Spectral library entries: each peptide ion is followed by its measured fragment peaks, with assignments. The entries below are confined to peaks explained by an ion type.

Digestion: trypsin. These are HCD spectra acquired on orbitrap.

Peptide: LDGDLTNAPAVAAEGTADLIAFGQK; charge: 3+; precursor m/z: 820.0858
'120.081','100' "immonium F"
'891.489','68' "y8"
'1120.591','68' "y11"
'550.297','65' "y5"
'968.473','57' "b10"
'800.384','49' "b8"
'479.261','46' "y4"
'147.113','41' "y1"
'663.382','34' "y6"
'962.523','33' "y9"
'300.155','32' "int(ADL)"
'1067.538','30' "b11"
'401.169','30' "b4"
'332.195','28' "y3"
'1209.616','28' "b13"
'1567.746','28' "b17"
'951.457','25' "b10-NH3"
'1249.626','25' "y12"
'130.086','25' "y1-NH3"
'1373.701','24' "y14-H2O"
'1138.577','22' "b12"
Estimated confidence: 0.99

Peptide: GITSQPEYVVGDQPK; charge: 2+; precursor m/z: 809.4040
'1131.570','100' "b11"
'544.273','22' "y5"
'129.102','16' "y1-H2O"
'272.161','14' "b3"
'643.340','11' "y6"
'742.416','10' "y7"
'487.251','10' "b5"
'171.114','10' "b2"
'147.112','9' "y1"
Estimated confidence: 0.90